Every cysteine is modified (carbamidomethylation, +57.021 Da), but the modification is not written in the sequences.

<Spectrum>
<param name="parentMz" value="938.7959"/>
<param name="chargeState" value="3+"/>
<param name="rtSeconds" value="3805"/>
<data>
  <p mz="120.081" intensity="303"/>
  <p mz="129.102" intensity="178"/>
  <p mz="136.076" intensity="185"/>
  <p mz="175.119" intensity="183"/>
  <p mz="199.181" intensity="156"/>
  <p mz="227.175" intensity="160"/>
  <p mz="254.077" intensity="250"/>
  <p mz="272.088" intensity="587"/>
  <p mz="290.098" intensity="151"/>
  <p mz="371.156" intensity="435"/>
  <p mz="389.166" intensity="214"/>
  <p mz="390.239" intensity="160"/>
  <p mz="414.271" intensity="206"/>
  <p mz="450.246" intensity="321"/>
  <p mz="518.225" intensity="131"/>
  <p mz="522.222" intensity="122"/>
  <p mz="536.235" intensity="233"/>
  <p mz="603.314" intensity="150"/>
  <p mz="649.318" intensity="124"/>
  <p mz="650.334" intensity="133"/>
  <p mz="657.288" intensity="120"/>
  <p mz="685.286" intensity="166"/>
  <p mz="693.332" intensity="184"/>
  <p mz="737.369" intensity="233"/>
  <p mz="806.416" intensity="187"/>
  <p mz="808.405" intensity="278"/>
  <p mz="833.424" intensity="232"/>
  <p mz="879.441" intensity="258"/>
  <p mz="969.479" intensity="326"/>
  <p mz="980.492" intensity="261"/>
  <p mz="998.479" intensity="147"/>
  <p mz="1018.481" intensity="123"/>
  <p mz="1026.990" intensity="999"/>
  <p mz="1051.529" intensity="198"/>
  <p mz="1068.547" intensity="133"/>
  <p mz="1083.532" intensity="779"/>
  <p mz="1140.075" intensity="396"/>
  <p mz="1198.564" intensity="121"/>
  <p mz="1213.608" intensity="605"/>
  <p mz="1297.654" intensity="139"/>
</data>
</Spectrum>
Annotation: y1 +R at 175.119; y3 +FQ at 450.246; y5 +QD at 693.332; y6 +L at 806.416; y7 +Y at 969.479; y8 +V at 1068.547; y11 +ASA at 1297.654; y14++ +RPD at 833.424; y17++ +NTD at 998.479; y18++ +G at 1026.990; y19++ +L at 1083.532; y20++ +I at 1140.075; y21++ +F at 1213.608; b3 +DSS at 290.098; b4 +V at 389.166; b5 +F at 536.235; b6 +I at 649.318; y8-NH3 at 1051.529; y18-NH3++ at 1018.481; b3-H2O at 272.088; b4-H2O at 371.156; b5-H2O at 518.225; internal IL-CO at 199.181; internal IL at 227.175; imm F at 120.081; imm Y at 136.076
Call: DSSVFILGNTDRPDASAVYLQDFQR, 0.99
Mods: none | Elemental formula: C123H188N34O42 | Mass error: +1.4 ppm | Bonds covered: 14 of 24 | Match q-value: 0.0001 | Taxon: Mus musculus | Neutral mass: 2813.366 Da

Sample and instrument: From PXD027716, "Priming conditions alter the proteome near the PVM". The sample was prepared from Mus musculus. Experimental condition: strain: T. gondii ME49 expressing GFP and luciferase; material: bone marrow-derived dendritic cells; treatment: Toxoplasma gondii infection; time: 2 h post-infection. The peptides result from digestion with trypsin. Acquisition details: instrument Q Exactive HF, fragmentation HCD.